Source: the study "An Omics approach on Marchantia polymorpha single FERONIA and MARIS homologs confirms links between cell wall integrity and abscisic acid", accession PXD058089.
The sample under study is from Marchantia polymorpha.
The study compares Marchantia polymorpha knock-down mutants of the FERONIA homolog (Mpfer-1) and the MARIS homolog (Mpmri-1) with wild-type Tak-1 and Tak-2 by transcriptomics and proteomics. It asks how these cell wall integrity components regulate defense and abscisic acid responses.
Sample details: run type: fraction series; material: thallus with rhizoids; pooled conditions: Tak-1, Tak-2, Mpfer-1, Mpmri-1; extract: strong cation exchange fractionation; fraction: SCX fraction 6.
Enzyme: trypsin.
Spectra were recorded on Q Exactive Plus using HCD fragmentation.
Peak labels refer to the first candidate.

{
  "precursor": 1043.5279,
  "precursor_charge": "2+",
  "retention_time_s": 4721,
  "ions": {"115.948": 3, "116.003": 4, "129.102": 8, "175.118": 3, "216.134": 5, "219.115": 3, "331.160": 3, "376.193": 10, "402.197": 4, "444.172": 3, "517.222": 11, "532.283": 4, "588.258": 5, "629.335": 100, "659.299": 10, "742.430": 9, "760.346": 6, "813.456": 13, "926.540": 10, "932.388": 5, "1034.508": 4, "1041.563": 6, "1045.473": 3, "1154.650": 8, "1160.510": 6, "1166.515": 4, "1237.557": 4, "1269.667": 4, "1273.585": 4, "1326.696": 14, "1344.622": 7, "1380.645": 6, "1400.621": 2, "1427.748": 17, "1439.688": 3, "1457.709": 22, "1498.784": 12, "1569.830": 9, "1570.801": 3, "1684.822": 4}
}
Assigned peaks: 175.12: y1, 216.13: b2, 331.16: b3, 376.19: y4, 402.20: b4, 517.22: b5, 532.28: y6, 588.26: b6, 629.34: y7, 659.30: b7, 760.35: b8, 813.46: y9, 926.54: y10, 932.39: b10, 1034.51: precursor-H2O++, 1041.56: y11, 1045.47: b11, 1154.65: y12, 1160.51: b12, 1269.67: y13, 1273.59: b13, 1326.70: y14, 1344.62: b14, 1427.75: y15, 1439.69: b15-H2O, 1457.71: b15, 1498.78: y16, 1569.83: y17
Proposed peptide: SKDADAATGDLDIAIPGVGSGR
Confidence: 99%
Formula: C86H144N26O34
Error: +3.6 ppm
Intensity explained: 85%
Bonds covered: 17 of 21
Observed mass: 2085.041 Da
Stretches of unproven order: S1-K2, G17-V18, G19-G21